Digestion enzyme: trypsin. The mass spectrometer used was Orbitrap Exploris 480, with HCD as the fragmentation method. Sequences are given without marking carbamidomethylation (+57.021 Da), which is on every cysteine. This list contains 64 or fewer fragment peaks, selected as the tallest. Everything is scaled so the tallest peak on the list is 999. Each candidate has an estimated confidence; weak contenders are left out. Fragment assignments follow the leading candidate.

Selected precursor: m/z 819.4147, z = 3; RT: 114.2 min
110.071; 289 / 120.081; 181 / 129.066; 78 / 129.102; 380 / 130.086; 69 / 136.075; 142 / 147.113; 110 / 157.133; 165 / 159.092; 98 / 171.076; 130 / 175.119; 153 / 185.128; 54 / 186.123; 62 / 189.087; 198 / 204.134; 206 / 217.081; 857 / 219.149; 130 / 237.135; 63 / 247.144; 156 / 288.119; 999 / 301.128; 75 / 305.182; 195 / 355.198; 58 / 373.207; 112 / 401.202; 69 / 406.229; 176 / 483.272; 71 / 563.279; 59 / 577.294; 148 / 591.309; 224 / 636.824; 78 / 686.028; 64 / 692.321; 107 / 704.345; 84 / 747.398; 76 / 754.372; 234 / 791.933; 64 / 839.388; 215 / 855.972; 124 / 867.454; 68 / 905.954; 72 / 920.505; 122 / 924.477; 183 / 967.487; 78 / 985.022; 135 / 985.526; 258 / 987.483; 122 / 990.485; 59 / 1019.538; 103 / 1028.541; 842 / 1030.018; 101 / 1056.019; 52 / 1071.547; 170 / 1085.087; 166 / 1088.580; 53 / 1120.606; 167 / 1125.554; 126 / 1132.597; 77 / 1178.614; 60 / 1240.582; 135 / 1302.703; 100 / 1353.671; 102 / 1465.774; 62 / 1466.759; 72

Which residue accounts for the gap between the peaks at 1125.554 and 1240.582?
Gap of 115.028 observed, consistent with residue mass 115.027 for aspartate (D).

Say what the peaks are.
  175.12 y_1 +R
  577.29 y_5
  692.32 y_6 +D
  839.39 y_7 +F
  967.49 y_8 +K
  1125.55 y_10 +GT
  563.28 y_10++
  1240.58 y_11 +D
  1353.67 y_12 +L
  1466.76 y_13 +L
  905.95 y_16++ +TGW
  987.48 y_17++ +Y
  1056.02 y_18++ +H
  704.35 y_18+++
  247.14 b_2 +VF
  483.27 b_4 +VH
  990.49 b_8
  219.15 a_2
  110.07 imm(H)
  120.08 imm(F)
  136.08 imm(Y)
  159.09 imm(W)

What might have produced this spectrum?
VFVHYTGWLLDGTKFDSSLDR
Match probability: 0.99